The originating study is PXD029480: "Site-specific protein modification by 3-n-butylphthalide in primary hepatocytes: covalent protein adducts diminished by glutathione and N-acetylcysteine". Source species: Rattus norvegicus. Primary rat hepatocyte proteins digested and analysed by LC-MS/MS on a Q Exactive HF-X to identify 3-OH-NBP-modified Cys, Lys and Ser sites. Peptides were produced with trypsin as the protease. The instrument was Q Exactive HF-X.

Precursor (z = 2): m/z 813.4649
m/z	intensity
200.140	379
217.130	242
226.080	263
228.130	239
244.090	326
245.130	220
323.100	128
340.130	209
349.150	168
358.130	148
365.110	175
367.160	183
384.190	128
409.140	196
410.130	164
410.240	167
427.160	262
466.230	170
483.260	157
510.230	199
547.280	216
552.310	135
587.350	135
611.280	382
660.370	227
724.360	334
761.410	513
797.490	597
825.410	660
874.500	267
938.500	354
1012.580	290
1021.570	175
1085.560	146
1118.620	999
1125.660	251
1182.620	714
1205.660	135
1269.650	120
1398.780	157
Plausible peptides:
- QVSSVLSQPLAQAAVK | 0.80
- anything else | 0.20
Peak assignments:
* 200.140 = a2
* 228.130 = b2
* 384.190 = b4-H2O
* 410.240 = QPLA internal
* 483.260 = b5-H2O
* 552.310 = PLAQAA internal
* 587.350 = y6
* 797.490 = y8
* 1012.580 = y10
* 1021.570 = b10-H2O
* 1125.660 = y11
* 1398.780 = y14